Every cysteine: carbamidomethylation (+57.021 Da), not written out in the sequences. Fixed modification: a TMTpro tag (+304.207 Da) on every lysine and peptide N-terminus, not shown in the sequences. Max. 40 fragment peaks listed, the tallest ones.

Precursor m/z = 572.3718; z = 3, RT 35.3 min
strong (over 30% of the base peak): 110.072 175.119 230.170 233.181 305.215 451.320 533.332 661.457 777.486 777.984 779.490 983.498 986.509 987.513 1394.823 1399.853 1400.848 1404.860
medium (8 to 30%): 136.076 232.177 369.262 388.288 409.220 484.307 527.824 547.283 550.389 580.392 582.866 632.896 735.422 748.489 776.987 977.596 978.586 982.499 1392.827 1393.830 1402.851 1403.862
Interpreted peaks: tag ion 305.215; b1++ 369.262; y1 451.320; b3++ 484.307; b4++ 527.824; b6++ 632.896; y3 661.457; y4 748.489; y6 978.586
Matches:
* KTESPIK (confidence 90%)
Mods: only the fixed ones
Calculated monoisotopic mass: 1714.0811 Da
Precursor mass error: +7.3 ppm
Intensity explained: 21%
Cleavages seen: 4 of 6
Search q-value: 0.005
Source protein: ATPase MORC2 (MORC2, Q9Y6X9)

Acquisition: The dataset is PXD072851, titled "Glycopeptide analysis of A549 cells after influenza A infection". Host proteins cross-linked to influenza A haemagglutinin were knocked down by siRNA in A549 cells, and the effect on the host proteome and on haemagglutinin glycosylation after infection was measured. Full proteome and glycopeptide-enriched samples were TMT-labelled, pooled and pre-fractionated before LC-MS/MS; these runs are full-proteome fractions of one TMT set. The sample: organism: Homo sapiens; influenza A virus; strain: A549; material: cells; fraction: F14. The peptides come from proteins digested with trypsin. Fragmentation: HCD.